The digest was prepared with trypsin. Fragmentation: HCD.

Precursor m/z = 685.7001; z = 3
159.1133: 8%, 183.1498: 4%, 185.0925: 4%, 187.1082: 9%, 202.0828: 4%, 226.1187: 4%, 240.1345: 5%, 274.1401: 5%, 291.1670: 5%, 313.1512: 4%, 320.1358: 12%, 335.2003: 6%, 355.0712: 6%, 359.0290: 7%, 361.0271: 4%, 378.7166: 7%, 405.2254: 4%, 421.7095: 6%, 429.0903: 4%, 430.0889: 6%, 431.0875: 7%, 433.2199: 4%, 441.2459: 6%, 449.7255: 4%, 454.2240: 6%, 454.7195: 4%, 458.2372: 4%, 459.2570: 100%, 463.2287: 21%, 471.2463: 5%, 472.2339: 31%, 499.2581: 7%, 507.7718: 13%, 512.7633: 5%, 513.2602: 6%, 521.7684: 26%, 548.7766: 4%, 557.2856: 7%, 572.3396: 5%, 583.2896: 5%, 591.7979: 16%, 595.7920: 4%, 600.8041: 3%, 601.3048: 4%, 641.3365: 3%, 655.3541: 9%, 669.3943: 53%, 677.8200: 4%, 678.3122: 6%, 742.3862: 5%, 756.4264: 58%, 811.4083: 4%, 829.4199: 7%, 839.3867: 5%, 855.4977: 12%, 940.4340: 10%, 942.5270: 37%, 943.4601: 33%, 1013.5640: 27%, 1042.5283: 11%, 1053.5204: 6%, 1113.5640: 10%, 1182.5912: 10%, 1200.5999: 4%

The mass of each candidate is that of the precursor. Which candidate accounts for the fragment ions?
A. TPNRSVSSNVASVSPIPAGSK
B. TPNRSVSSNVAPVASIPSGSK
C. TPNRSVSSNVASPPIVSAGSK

Chosen: A (TPNRSVSSNVASVSPIPAGSK).

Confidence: 99%
Explained peaks: y3 +GSK (291.1670); y5 +PA (459.2570); y6 +I (572.3396); y7 +P (669.3943); y7(2+) (335.2003); y8 +S (756.4264); y8(2+) (378.7166); y9 +V (855.4977); y10 +S (942.5270); y11 +A (1013.5640); b3 +TPN (313.1512); b6 +RSV (655.3541); b7 +S (742.3862); b8 +S (829.4199); b9 +N (943.4601); b9(2+) (472.2339); b10 +V (1042.5283); b10(2+) (521.7684); b11 +A (1113.5640); b11(2+) (557.2856); b12 +S (1200.5999); b12(2+) (600.8041); y3-NH3 (274.1401); y5-H2O (441.2459); b8-H2O (811.4083); b9-H2O(2+) (463.2287); b10-H2O(2+) (512.7633); b10-NH3(2+) (513.2602); b11-NH3(2+) (548.7766); b12-H2O (1182.5912); b12-H2O(2+) (591.7979); b13-H2O(2+) (641.3365); SV-CO internal (159.1133); SP internal (185.0925); SV internal (187.1082); SN internal (202.0828); PAG internal (226.1187); b12(2+) iso1 (601.3048)